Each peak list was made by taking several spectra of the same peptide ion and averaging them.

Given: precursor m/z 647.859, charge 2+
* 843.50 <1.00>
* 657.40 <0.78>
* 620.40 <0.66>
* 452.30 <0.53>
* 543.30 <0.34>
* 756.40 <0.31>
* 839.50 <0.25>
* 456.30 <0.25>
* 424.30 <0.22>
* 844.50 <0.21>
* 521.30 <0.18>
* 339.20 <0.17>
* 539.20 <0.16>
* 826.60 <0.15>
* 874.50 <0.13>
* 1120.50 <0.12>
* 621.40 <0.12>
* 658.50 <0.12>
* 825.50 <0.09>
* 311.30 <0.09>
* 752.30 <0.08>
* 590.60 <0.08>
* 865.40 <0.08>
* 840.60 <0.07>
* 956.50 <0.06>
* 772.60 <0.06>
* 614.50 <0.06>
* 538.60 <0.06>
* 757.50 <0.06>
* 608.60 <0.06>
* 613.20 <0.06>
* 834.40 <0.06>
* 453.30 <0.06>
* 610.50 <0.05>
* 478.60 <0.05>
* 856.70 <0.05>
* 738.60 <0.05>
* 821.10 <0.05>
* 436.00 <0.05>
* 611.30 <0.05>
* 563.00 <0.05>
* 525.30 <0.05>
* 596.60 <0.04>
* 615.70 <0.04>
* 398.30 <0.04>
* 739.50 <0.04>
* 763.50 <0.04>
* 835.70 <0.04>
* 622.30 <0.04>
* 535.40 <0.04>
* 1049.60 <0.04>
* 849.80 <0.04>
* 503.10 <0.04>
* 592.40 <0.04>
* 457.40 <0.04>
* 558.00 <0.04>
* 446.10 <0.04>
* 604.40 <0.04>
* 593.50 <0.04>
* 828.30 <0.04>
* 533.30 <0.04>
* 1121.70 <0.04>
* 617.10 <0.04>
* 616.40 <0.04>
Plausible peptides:
#1 Q[Gln->pyro-Glu]NLISVNSPIAR - near certain
Modifications: cyclisation to pyroglutamate on Q1
Calculated mass: 1293.7041 Da
Share of listed intensity explained: 77%
Species: Escherichia coli
Annotated peaks: 456.30 = y4; 543.30 = y5; 657.40 = y6; 756.40 = y7; 843.50 = y8; 956.50 = y9; 535.40 = y10^2; 592.40 = y11^2; 339.20 = b3; 452.30 = b4; 539.20 = b5; 752.30 = b7; 839.50 = b8; 1049.60 = b10; 1120.50 = b11; 525.30 = y5-18; 825.50 = y8-18; 521.30 = b5-18; 620.40 = b6-18; 311.30 = a3; 424.30 = a4; 453.30 = b4 13C; 457.40 = y4 13C; 621.40 = b6-18 13C; 658.50 = y6 13C; 757.50 = y7 13C; 840.60 = b8 13C; 844.50 = y8 13C; 1121.70 = b11 13C

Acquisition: Sampled organism(s): Escherichia coli. Fragmentation used: CID. Fragment tolerance: 0.5 m/z.